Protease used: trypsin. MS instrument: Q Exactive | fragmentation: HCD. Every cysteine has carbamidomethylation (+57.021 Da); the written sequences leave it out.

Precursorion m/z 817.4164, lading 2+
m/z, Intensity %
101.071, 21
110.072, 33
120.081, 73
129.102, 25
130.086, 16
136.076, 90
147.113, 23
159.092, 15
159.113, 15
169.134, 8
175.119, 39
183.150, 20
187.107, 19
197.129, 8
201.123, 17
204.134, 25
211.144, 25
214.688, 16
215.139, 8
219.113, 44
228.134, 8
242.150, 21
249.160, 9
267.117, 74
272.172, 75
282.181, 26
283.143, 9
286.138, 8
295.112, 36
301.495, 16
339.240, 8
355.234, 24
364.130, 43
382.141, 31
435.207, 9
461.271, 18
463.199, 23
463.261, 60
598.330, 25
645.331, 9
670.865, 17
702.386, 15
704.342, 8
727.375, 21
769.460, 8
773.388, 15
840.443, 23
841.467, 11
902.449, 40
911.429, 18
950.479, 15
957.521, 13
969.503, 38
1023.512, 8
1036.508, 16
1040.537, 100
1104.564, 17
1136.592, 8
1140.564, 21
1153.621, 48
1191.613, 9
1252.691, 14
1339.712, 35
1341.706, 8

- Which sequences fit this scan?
  - YMSVIAELEHSGLGK (confident)

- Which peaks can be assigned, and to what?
  - y1, 147.113
- y2, 204.134
- y5, 461.271
- y6, 598.330
- y7, 727.375
- y9, 969.503
- y10, 1040.537
- y11, 1153.621
- y12, 1252.691
- y13, 1339.712
- b2, 295.112
- b3, 382.141
- b9, 1036.508
- y1-H2O, 129.102
- y1-NH3, 130.086
- y2-NH3, 187.107
- y10-NH3, 1023.512
- y11-NH3, 1136.592
- b3-H2O, 364.130
- b4-H2O, 463.199
- a2, 267.117
- internal GLG, 228.134
- imm(H), 110.072
- imm(Y), 136.076

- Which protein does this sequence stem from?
  ATP synthase mitochondrial F1 complex assembly factor 1 (ATPAF1, A0A8V0ZT65, Gallus gallus), residues 291 to 305.